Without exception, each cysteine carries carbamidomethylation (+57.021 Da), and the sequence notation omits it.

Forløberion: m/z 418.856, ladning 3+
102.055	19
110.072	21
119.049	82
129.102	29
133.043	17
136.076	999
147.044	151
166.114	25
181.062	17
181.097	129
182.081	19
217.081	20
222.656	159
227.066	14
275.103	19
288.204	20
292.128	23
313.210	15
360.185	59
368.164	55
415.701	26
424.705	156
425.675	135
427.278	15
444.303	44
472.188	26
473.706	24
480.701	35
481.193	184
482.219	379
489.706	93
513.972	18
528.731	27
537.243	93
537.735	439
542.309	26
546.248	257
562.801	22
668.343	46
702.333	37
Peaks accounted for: 288.204 -> y2 +RL | 444.303 -> y3 +R | 222.656 -> y3²⁺ | 360.185 -> y5²⁺ +CD | 424.705 -> y6²⁺ +E | 482.219 -> y7²⁺ +D | 546.248 -> y8²⁺ +Q | 292.128 -> b2 +YQ | 427.278 -> y3-NH3 | 542.309 -> y4-NH3 | 702.333 -> y5-NH3 | 415.701 -> y6-H2O²⁺ | 473.706 -> y7-NH3²⁺ | 537.243 -> y8-H2O²⁺ | 537.735 -> y8-NH3²⁺ | 275.103 -> b2-NH3 | 313.210 -> internal-RR | 102.055 -> imm. E | 133.043 -> imm. C(cam) | 136.076 -> imm. Y
Match: YQDECDRRL
ID confidence: 0.99
Competing matches: none close
Chemical formula: C50H79N17O19S
Calculated monoisotopic mass: 1253.5459 Da
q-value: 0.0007
Species: Homo sapiens
Cleavage: one end was not made by the enzyme
Stretches of unproven order: C5-D6, R8-L9

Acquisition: The sample was obtained from Homo sapiens. Experimental condition: material: prefrontal cortex, sarkosyl-insoluble filament extract; clinical group: FTLD-TDP type C; extract: sarkosyl-insoluble, chymotrypsin digest; fraction: 1. Proteins were proteolysed with chymotrypsin. Data were collected with HCD fragmentation on Q Exactive Plus.